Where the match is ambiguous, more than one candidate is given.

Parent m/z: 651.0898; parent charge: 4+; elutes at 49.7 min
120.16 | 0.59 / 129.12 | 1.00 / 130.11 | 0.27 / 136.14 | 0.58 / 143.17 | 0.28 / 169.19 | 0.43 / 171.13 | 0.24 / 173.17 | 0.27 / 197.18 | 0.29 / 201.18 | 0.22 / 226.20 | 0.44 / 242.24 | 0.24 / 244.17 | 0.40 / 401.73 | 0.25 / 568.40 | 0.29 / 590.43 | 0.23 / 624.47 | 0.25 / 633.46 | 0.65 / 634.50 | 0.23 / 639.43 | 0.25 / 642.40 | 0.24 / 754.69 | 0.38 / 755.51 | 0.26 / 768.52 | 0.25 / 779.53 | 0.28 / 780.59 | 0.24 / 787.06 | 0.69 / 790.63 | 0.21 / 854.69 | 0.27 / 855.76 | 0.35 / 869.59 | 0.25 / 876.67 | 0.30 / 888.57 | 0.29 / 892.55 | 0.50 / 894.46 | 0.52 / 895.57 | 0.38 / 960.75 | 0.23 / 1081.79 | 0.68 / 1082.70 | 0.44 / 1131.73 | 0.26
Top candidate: DKPVLEGRPGESLESLDFEDLKK (good, 90%)
Mods: none; Chemical formula: C114H185N29O40; Theoretical neutral mass: 2600.3334 Da; Error: -1.3 ppm; Explained intensity: 46%; Protein match: Pyruvate carboxylase (A0A913X010); Location: 987-1009
Assigned peaks: 129.12 (y1-H2O); 787.06 (y21+++); 1081.79 (y19++); 633.46 (b12++); 120.16 (immonium F); 894.46 (y7); 226.20 (b2-H2O); 244.17 (b2); 754.69 (b14++ or y20+++); 779.53 (y6); 854.69 (b16++); 624.47 (b12-H2O++); 171.13 (b3++); 960.75 (y17++)

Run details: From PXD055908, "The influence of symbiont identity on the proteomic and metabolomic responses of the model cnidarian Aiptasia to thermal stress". Derived from Exaiptasia diaphana. The sample: material: host tissue fraction (symbionts removed). The digestion used trypsin. Acquisition: HCD on Orbitrap Fusion Lumos. The fragment scans are low resolution (about ±0.5 m/z).